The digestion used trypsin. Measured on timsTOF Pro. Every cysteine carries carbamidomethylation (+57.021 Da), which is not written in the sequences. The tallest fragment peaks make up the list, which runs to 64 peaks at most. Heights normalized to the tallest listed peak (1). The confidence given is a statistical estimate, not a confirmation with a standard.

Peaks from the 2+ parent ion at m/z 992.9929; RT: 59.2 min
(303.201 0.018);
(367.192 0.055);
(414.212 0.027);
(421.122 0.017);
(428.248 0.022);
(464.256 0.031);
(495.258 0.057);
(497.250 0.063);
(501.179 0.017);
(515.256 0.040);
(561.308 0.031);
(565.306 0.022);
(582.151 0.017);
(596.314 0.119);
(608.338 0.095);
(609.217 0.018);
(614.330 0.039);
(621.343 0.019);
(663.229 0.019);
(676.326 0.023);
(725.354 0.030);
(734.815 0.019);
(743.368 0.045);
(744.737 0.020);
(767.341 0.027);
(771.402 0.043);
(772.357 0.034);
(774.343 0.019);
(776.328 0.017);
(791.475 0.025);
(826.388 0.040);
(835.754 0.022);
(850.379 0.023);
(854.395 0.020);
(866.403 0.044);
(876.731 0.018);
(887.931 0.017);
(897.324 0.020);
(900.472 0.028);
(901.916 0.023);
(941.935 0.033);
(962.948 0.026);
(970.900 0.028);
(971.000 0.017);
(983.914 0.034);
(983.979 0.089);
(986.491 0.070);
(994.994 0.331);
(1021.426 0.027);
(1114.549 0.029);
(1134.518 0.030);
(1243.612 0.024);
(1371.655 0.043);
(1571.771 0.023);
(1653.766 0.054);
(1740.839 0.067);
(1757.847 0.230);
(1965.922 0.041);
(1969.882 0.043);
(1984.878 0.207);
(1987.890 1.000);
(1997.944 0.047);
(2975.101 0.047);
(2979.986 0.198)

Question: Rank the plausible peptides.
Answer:
1) VQWTVEQQSQYIQGYK | 0.99

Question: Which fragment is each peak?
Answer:
367.19  y3
495.26  y4
608.34  y5
771.40  y6
986.49  y8
1114.55  y9
1371.66  y11
1571.77  y13
1757.85  y14
414.21  b3
515.26  b4
614.33  b5
743.37  b6
1740.84  y14-NH3
497.25  b4-H2O
596.31  b5-H2O
725.35  b6-H2O
854.40  b7-NH3
983.98  precursor-H2O²⁺